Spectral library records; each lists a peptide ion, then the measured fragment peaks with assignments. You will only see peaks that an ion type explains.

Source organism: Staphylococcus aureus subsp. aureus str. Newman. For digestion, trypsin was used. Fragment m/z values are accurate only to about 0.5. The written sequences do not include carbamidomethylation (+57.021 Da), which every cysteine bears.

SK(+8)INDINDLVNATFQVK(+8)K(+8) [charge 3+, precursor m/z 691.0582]
224.16 31 [b2]
319.34 22 [b3-H2O]
337.23 39 [b3]
390.39 12 [y3]
434.33 20 [b4-NH3]
476.38 124 [y8++]
525.93 80 [y9++]
566.34 60 [b5]
582.36 69 [y10++]
647.52 76 [y5-H2O]
653.50 72 [b12++]
665.57 94 [y5]
753.70 167 [y13++]
766.64 150 [y6]
767.63 54 [y6 13C]
811.24 134 [y14++]
837.62 106 [y7]
838.57 51 [y7 13C]
868.24 617 [y15++]
908.57 142 [b8]
924.77 1000 [y16++]
951.65 352 [y8]
952.72 113 [y8 13C]
1021.63 147 [b9]
1022.60 40 [b9 13C]
1033.71 27 [y9-NH3]
1050.62 92 [y9]
1051.71 37 [y9 13C]
1120.77 80 [b10]
1121.81 40 [b10 13C]
Probability: 99%

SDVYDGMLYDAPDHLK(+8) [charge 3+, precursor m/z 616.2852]
203.06 40 [b2]
302.23 49 [b3]
344.94 22 [y6++]
437.22 29 [a4]
549.11 102 [y14+++]
607.00 185 [b11-H2O++]
634.18 126 [y11++]
691.79 364 [y12++]
773.33 1000 [y13++]
822.89 822 [y14++]
838.32 82 [b15-H2O++ or b15-NH3++]
880.46 72 [y15++]
966.57 20 [y8]
1079.66 24 [y9]
Probability: 99%

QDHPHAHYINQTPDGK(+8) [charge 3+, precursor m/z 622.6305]
212.12 136 [y2]
226.13 86 [b2-H2O]
363.24 116 [b3-H2O]
364.19 162 [b3-NH3]
424.35 93 [y4]
485.09 325 [b8-H2O++ or b8-NH3++]
493.63 82 [b8++]
522.31 77 [y9++]
525.43 123 [y5]
541.64 764 [y14+++ or b9-H2O++]
590.77 200 [y10++]
662.34 67 [b11-H2O++]
668.37 67 [b6-H2O]
694.82 140 [y12++]
713.18 223 [b12-H2O++ or b12-NH3++]
743.53 1000 [y13++]
767.37 483 [y7]
812.15 634 [y14++]
828.18 223 [b14++]
880.56 268 [y8]
881.61 52 [y8 13C]
1043.72 131 [y9]
1044.70 35 [y9 13C]
Probability: 99%